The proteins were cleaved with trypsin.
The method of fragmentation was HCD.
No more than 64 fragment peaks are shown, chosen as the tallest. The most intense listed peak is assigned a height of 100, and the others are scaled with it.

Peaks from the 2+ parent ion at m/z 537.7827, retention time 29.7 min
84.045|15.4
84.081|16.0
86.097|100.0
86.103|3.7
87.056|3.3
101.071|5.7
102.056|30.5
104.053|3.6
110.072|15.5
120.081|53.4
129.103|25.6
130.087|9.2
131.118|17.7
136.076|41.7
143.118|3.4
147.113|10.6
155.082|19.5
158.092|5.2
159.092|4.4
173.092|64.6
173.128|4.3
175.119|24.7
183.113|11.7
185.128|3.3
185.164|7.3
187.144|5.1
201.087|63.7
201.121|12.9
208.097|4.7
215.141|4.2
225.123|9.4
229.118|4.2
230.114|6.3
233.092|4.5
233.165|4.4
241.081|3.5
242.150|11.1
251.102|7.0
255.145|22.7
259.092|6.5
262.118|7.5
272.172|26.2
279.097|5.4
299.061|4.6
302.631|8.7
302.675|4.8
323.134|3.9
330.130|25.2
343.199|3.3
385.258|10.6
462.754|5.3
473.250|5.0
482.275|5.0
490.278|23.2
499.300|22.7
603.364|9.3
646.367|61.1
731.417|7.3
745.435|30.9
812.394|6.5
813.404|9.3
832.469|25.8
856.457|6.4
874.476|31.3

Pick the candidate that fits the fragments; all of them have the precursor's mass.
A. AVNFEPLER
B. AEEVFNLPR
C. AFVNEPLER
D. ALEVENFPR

Choice B (AEEVFNLPR). Looking at matched b and y ions, we get 1 for A, 9 for B, 2 for C and 3 for D.

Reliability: secure, 99%
Annotation:
175.119: y1 +R
272.172: y2 +P
385.258: y3 +L
499.300: y4 +N
646.367: y5 +F
745.435: y6 +V
874.476: y7 +E
201.087: b2 +AE
330.130: b3 +E
158.092: y1-NH3
255.145: y2-NH3
482.275: y4-NH3
173.092: a2
229.118: EV internal
241.081: EE-H2O internal
259.092: EE internal
262.118: FN internal
84.045: imm. E-H2O
86.097: imm. L/I
87.056: imm. N
102.056: imm. E
120.081: imm. F